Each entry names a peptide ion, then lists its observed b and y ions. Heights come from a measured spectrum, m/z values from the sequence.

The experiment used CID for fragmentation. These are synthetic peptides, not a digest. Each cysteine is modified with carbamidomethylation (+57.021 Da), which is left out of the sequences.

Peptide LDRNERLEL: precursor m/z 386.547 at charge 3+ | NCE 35
- m=132.102 h=6 <y1>
- m=193.113 h=1 <b3(2+)>
- m=229.118 h=1 <b2>
- m=250.135 h=1 <b4(2+)>
- m=261.145 h=1 <y2>
- m=314.656 h=1 <b5(2+)>
- m=330.190 h=2 <y5(2+)>
- m=374.229 h=3 <y3>
- m=387.211 h=1 <y6(2+)>
- m=392.707 h=2 <b6(2+)>
- m=449.249 h=8 <b7(2+)>
- m=465.262 h=4 <y7(2+)>
- m=499.262 h=1 <b4>
- m=513.770 h=100 <b8(2+)>
- m=522.775 h=12 <y8(2+)>
- m=530.330 h=1 <y4>
- m=628.305 h=1 <b5>
- m=659.372 h=1 <y5>
- m=773.415 h=1 <y6>
- m=784.406 h=1 <b6>

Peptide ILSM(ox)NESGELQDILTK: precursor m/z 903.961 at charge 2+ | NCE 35
- m=314.207 h=1 <b3>
- m=361.245 h=25 <y3>
- m=461.243 h=4 <b4>
- m=474.329 h=12 <y4>
- m=575.286 h=3 <b5>
- m=589.356 h=23 <y5>
- m=673.844 h=1 <y12(2+)>
- m=704.328 h=14 <b6>
- m=717.414 h=23 <y6>
- m=747.361 h=10 <y13(2+)>
- m=790.877 h=100 <y14(2+)>
- m=791.360 h=100 <b7>
- m=830.498 h=39 <y7>
- m=847.419 h=11 <y15(2+)>
- m=848.382 h=2 <b8>
- m=959.541 h=11 <y8>
- m=977.424 h=8 <b9>
- m=1016.562 h=50 <y9>
- m=1090.509 h=13 <b10>
- m=1103.594 h=87 <y10>
- m=1218.567 h=12 <b11>
- m=1232.637 h=22 <y11>
- m=1333.594 h=20 <b12>
- m=1346.680 h=31 <y12>
- m=1446.678 h=27 <b13>
- m=1493.715 h=4 <y13>
- m=1559.762 h=12 <b14>
- m=1580.747 h=11 <y14>
- m=1660.810 h=4 <b15>
- m=1693.831 h=1 <y15>

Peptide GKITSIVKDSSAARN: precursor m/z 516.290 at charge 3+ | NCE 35
- m=150.108 h=1 <b3(2+)>
- m=186.124 h=8 <b2>
- m=216.122 h=1 <y4(2+)>
- m=244.147 h=1 <b5(2+)>
- m=289.162 h=1 <y2>
- m=299.208 h=5 <b3>
- m=303.154 h=1 <y6(2+)>
- m=350.224 h=1 <b7(2+)>
- m=360.199 h=4 <y3>
- m=400.255 h=3 <b4>
- m=414.271 h=1 <b8(2+)>
- m=424.715 h=7 <y8(2+)>
- m=431.236 h=5 <y4>
- m=471.785 h=7 <b9(2+)>
- m=474.249 h=7 <y9(2+)>
- m=487.287 h=3 <b5>
- m=518.268 h=1 <y5>
- m=530.791 h=3 <y10(2+)>
- m=558.817 h=3 <b11(2+)>
- m=574.307 h=10 <y11(2+)>
- m=594.335 h=1 <b12(2+)>
- m=600.372 h=3 <b6>
- m=605.300 h=9 <y6>
- m=624.831 h=55 <y12(2+)>
- m=629.854 h=1 <b13(2+)>
- m=681.373 h=100 <y13(2+)>
- m=699.440 h=6 <b7>
- m=707.904 h=2 <b14(2+)>
- m=720.327 h=14 <y7>
- m=827.535 h=2 <b8>
- m=848.422 h=3 <y8>
- m=942.562 h=1 <b9>
- m=947.490 h=1 <y9>
- m=1029.594 h=1 <b10>
- m=1060.575 h=1 <y10>
- m=1147.607 h=1 <y11>

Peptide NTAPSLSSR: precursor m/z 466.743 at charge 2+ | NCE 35
- m=175.119 h=1 <y1>
- m=216.098 h=47 <b2>
- m=231.637 h=1 <y4(2+)>
- m=262.151 h=1 <y2>
- m=275.153 h=1 <y5(2+)>
- m=287.135 h=21 <b3>
- m=323.680 h=5 <y6(2+)>
- m=349.183 h=3 <y3>
- m=359.198 h=7 <y7(2+)>
- m=384.188 h=1 <b4>
- m=409.722 h=2 <y8(2+)>
- m=462.267 h=1 <y4>
- m=471.220 h=1 <b5>
- m=549.299 h=1 <y5>
- m=584.304 h=1 <b6>
- m=646.352 h=100 <y6>
- m=671.336 h=1 <b7>
- m=717.389 h=34 <y7>
- m=758.368 h=1 <b8>
- m=818.437 h=1 <y8>

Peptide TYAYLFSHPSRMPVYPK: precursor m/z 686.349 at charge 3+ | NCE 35
- m=204.118 h=1 <y3(2+)>
- m=244.166 h=1 <y2>
- m=265.118 h=7 <b2>
- m=302.179 h=1 <y5(2+)>
- m=336.155 h=6 <b3>
- m=407.229 h=1 <y3>
- m=445.749 h=1 <y7(2+)>
- m=489.265 h=1 <y8(2+)>
- m=492.235 h=1 <b8(2+)>
- m=499.219 h=2 <b4>
- m=506.297 h=1 <y4>
- m=537.792 h=7 <y9(2+)>
- m=584.277 h=1 <b10(2+)>
- m=603.350 h=1 <y5>
- m=606.321 h=5 <y10(2+)>
- m=612.303 h=2 <b5>
- m=649.837 h=10 <y11(2+)>
- m=662.328 h=1 <b11(2+)>
- m=723.372 h=16 <y12(2+)>
- m=727.848 h=1 <b12(2+)>
- m=734.391 h=1 <y6>
- m=759.371 h=1 <b6>
- m=776.374 h=1 <b13(2+)>
- m=779.914 h=14 <y13(2+)>
- m=825.909 h=1 <b14(2+)>
- m=846.403 h=1 <b7>
- m=861.445 h=35 <y14(2+)>
- m=890.492 h=1 <y7>
- m=896.964 h=100 <y15(2+)>
- m=907.440 h=8 <b15(2+)>
- m=955.967 h=1 <b16(2+)>
- m=977.524 h=1 <y8>
- m=978.495 h=3 <y16(2+)>
- m=983.462 h=1 <b8>
- m=1074.576 h=1 <y9>
- m=1080.515 h=1 <b9>
- m=1167.547 h=1 <b10>
- m=1211.635 h=1 <y10>
- m=1298.667 h=1 <y11>
- m=1551.741 h=1 <b13>

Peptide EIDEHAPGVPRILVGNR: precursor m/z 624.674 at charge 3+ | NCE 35
- m=175.119 h=1 <y1>
- m=223.130 h=1 <y4(2+)>
- m=243.134 h=1 <b2>
- m=289.162 h=1 <y2>
- m=336.214 h=1 <y6(2+)>
- m=346.183 h=1 <y3>
- m=348.153 h=1 <b6(2+)>
- m=358.161 h=1 <b3>
- m=396.680 h=1 <b7(2+)>
- m=414.264 h=1 <y7(2+)>
- m=425.190 h=1 <b8(2+)>
- m=445.252 h=1 <y4>
- m=462.791 h=23 <y8(2+)>
- m=487.203 h=1 <b4>
- m=512.325 h=2 <y9(2+)>
- m=523.251 h=1 <b10(2+)>
- m=540.835 h=4 <y10(2+)>
- m=558.336 h=2 <y5>
- m=589.362 h=100 <y11(2+)>
- m=601.302 h=1 <b11(2+)>
- m=624.880 h=6 <y12(2+)>
- m=657.844 h=1 <b12(2+)>
- m=671.420 h=2 <y6>
- m=695.299 h=8 <b6>
- m=714.386 h=1 <b13(2+)>
- m=757.931 h=11 <y14(2+)>
- m=763.920 h=1 <b14(2+)>
- m=792.352 h=1 <b7>
- m=792.431 h=1 <b15(2+)>
- m=815.445 h=19 <y15(2+)>
- m=827.521 h=1 <y7>
- m=849.374 h=2 <b8>
- m=849.452 h=2 <b16(2+)>
- m=871.987 h=2 <y16(2+)>
- m=924.574 h=1 <y8>
- m=948.442 h=1 <b9>
- m=1023.642 h=1 <y9>
- m=1045.495 h=1 <b10>
- m=1177.716 h=1 <y11>

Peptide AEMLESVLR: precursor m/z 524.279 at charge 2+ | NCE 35
- m=175.119 h=7 <y1>
- m=201.087 h=31 <b2>
- m=288.203 h=18 <y2>
- m=302.177 h=1 <y5(2+)>
- m=332.127 h=26 <b3>
- m=358.719 h=1 <y6(2+)>
- m=387.271 h=12 <y3>
- m=424.239 h=42 <y7(2+)>
- m=445.212 h=32 <b4>
- m=474.303 h=51 <y4>
- m=488.760 h=4 <y8(2+)>
- m=574.254 h=26 <b5>
- m=603.346 h=92 <y5>
- m=661.286 h=76 <b6>
- m=716.430 h=62 <y6>
- m=760.355 h=8 <b7>
- m=847.471 h=100 <y7>
- m=873.439 h=10 <b8>
- m=976.513 h=1 <y8>